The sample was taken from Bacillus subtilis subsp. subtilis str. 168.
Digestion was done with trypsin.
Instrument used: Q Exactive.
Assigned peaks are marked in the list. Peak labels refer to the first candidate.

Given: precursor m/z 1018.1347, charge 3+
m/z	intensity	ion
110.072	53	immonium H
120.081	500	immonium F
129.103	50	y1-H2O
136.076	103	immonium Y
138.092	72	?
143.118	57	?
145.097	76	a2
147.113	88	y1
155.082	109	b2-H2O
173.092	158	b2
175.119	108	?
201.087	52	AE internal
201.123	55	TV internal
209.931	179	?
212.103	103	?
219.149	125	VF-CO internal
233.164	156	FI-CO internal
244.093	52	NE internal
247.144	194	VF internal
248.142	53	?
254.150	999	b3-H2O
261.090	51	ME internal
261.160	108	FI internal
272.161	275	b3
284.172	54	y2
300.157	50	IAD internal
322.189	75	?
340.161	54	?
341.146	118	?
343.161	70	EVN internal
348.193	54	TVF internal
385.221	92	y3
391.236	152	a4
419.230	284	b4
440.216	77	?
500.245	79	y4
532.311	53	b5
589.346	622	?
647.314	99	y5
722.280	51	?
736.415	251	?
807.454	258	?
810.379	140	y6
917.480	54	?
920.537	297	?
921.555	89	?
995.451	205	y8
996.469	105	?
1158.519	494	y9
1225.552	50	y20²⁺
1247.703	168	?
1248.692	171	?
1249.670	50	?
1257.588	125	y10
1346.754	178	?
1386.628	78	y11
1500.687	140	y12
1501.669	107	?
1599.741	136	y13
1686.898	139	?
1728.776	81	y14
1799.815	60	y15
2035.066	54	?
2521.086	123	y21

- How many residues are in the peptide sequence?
  Number of residues: 26.

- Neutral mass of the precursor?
  The value is 3051.382 Da, the product of (m/z − 1.00728) and 3.

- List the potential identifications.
  ATVFIADMEQFAEVNEVYGQYFDTHK
ID confidence: high

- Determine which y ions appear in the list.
  y1, y2, y3, y4, y5, y6, y8, y9, y10, y11, y12, y13, y14, y15, y20 and y21.